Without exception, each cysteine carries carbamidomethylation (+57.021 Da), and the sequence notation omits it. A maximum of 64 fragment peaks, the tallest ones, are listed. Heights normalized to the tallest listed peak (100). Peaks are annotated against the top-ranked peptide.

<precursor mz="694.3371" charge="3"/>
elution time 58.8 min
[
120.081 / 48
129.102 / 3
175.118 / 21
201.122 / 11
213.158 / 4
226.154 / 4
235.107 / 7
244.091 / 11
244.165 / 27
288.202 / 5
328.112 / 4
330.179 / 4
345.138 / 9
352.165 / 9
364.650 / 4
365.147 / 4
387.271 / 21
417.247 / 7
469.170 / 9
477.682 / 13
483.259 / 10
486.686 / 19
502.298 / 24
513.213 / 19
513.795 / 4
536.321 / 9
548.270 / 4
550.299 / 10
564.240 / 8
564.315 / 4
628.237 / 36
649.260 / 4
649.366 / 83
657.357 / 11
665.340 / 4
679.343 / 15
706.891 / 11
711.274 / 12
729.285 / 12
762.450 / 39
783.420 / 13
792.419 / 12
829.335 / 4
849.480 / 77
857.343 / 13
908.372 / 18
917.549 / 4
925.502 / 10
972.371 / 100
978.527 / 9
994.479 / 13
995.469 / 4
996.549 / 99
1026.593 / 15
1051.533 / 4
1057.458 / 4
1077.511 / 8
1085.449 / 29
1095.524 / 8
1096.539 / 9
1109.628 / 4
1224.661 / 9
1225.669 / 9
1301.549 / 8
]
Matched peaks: y1 at 175.118, y2 at 288.202, y3 at 387.271, y4 at 502.298, y5 at 649.366, y6 at 762.450, y7 at 849.480, y8 at 996.549, y9 at 1109.628, y10 at 1224.661, b4 at 513.213, b5 at 628.237, b6 at 729.285, b6^2 at 365.147, b7 at 857.343, b8 at 972.371, b8^2 at 486.686, b9 at 1085.449, b5-CH4SO at 564.240, b6-H2O at 711.274, b8-CH4SO at 908.372, b8-H2O^2 at 477.682, b11-H2O at 1301.549, a9 at 1057.458, int(SL) at 201.122, int(VL) at 213.158, int(FS) at 235.107, int(QD) at 244.091, int(DTQ) at 345.138, Imm-F at 120.081, y10 M+1 at 1225.669
Putative peptide: HM[Oxidation]DLDTQDIFSLFDVLR, high
PTMs: oxidation on M2 | Molecular formula: C92H141N23O30S | Monoisotopic mass: 2079.9935 Da | Error: -2.0 ppm | Organism: Homo sapiens | Order taken from the database: H1-L4

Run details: Sample: Homo sapiens. Fragmentation technique: HCD.